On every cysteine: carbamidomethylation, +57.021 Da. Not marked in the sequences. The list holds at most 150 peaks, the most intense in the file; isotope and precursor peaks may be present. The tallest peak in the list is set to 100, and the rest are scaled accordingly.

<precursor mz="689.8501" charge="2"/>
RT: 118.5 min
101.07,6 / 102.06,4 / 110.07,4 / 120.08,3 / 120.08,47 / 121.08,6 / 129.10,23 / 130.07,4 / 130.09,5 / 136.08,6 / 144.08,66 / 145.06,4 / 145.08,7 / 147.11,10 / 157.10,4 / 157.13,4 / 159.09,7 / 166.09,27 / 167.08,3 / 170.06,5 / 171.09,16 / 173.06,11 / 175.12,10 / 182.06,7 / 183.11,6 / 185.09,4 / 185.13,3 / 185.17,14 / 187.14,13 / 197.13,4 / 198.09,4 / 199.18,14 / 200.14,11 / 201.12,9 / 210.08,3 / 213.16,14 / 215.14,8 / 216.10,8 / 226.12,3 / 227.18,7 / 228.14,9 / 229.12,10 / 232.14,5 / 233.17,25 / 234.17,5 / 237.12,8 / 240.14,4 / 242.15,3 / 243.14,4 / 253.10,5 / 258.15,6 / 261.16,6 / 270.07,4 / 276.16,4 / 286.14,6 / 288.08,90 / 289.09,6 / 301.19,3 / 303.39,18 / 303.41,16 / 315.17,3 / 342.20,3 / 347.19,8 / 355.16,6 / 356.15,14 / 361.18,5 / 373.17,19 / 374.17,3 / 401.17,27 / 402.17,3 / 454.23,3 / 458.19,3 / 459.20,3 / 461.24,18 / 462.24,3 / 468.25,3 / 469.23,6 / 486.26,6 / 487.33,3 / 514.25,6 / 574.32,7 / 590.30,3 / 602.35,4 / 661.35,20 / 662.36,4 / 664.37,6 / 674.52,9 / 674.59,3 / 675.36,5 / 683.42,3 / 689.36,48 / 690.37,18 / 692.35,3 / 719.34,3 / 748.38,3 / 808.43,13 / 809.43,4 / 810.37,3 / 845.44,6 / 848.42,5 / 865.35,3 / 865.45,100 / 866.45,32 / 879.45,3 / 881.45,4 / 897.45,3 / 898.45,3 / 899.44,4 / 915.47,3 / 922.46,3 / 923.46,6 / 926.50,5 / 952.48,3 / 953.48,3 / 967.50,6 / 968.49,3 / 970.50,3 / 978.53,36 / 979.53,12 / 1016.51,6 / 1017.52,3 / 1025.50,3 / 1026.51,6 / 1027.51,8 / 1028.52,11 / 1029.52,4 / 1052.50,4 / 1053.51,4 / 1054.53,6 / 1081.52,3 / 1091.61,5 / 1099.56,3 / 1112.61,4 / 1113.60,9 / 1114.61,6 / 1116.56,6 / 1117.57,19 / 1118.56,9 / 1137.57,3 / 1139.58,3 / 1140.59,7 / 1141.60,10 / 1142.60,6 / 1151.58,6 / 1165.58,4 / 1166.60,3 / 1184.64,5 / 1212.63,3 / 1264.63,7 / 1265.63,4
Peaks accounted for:
865.45 y8
288.08 b3
120.08 imm. F
978.53 y9
866.45 y8 13C
401.17 b4
129.10 y1-H2O
661.35 y6
373.17 a4
461.24 y4
808.43 y7
979.53 y9 13C
173.06 b2
147.11 y1
347.19 y3
574.32 y5
121.08 imm. F 13C
289.09 b3 13C
486.26 a5
286.14 int. GDL
514.25 b5
258.15 y2-H2O
130.09 y1-NH3
848.42 y8-NH3
1091.61 y10
809.43 y7 13C
270.07 b3-H2O
662.36 y6 13C
145.06 a2
276.16 y2
102.06 imm. E
374.17 a4 13C
462.24 int. FSIN
315.17 int. SIN
342.20 int. DLL
Candidate peptides:
* DGDLLGFSINAEK, probability 0.99
PTMs: none
Elemental formula: C60H95N15O22
Calculated mass: 1377.6776 Da
Precursor error: +5.8 ppm
Share of listed intensity explained: 41%
Bond coverage: 11 of 12
Residues whose order the peaks leave open: D1-G2

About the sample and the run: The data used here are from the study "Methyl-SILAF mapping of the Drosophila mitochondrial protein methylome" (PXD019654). Sample origin: Drosophila melanogaster. Digest: trypsin. Fragmentation was carried out by HCD.